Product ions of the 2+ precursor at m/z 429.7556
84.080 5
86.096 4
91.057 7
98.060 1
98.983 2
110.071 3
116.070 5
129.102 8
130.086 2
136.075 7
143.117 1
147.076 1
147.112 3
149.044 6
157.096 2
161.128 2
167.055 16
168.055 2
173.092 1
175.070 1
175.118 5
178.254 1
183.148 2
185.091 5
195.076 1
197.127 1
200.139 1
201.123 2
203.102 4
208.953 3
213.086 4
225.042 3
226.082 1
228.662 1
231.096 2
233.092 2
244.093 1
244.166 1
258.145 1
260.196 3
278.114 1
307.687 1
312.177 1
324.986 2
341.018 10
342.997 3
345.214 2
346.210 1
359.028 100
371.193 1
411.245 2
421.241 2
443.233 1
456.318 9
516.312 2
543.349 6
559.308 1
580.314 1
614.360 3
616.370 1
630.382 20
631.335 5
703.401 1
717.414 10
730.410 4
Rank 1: KVDEVIR (90%)
Monoisotopic mass: 857.4971 Da
Mass error: -0.5 ppm
Matched intensity: 8%
Measured neutral mass: 857.497 Da
Interpreted peaks: 175.118 = y1 +R, 516.312 = y4 +EVI, 631.335 = y5 +D, 730.410 = y6 +V, 421.241 = precursor-NH3++, 84.080 = immonium K-NH3, 86.096 = immonium L/I

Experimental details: Conditions of this sample: organism: Saccharomyces cerevisiae. The enzyme used for digestion was trypsin. Fragmentation mode: HCD.